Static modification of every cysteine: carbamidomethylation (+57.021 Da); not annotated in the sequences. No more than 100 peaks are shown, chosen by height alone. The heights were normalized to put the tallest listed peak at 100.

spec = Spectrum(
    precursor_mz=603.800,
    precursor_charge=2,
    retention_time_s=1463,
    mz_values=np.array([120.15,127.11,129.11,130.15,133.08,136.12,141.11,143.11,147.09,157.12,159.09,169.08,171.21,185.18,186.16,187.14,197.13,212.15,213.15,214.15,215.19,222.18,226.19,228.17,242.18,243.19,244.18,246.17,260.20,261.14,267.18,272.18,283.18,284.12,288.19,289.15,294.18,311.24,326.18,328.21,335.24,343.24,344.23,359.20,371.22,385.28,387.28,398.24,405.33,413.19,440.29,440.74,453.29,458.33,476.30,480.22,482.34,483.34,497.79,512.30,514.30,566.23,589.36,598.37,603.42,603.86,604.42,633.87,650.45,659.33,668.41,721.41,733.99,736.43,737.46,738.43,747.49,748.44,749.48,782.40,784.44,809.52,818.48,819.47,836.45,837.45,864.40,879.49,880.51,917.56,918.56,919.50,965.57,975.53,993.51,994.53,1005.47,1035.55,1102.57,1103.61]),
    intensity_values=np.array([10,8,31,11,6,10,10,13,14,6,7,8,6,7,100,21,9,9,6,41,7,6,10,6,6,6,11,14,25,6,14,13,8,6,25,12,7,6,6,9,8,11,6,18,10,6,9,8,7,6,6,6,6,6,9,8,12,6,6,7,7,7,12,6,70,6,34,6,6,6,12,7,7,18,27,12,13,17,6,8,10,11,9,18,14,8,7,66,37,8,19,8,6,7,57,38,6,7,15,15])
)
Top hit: NVNPNWFTSK, probability 0.99
PTMs: none | Molecular formula: C55H79N15O16 | Monoisotopic mass: 1205.5829 Da | Matched intensity: 36% | Bonds covered: 7 of 9 | Protein: Cupin 2 conserved barrel domain protein (Nmar_1022, A9A3I6) | Residues: 14-23 | Protein's organism: Nitrosopumilus maritimus | Neutral mass: 1205.585 Da | Stretches of unproven order: N1-V2, T8-S9
Matched peaks: [(120.15, "immonium F"), (129.11, "y1-H2O"), (147.09, "y1"), (159.09, "immonium W"), (186.16, "a2"), (197.13, "b2-NH3"), (214.15, "b2"), (311.24, "b3-NH3"), (328.21, "b3"), (335.24, "y3"), (440.29, "y7++"), (482.34, "y4"), (650.45, "y5-H2O"), (668.41, "y5"), (782.40, "y6"), (879.49, "y7"), (880.51, "y7 13C"), (975.53, "y8-H2O"), (993.51, "y8"), (994.53, "y8 13C")]

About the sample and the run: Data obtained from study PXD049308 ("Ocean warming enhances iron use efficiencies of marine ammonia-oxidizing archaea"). Taxon: Nitrosopumilus maritimus SCM1. The sample: strain: SCM1; material: whole cells; medium: trace metal clean medium with 1 mM ammonia. Cleavage enzyme: trypsin. Tandem mass spectra were obtained on Orbitrap Fusion. Fragment m/z values are accurate only to about 0.5.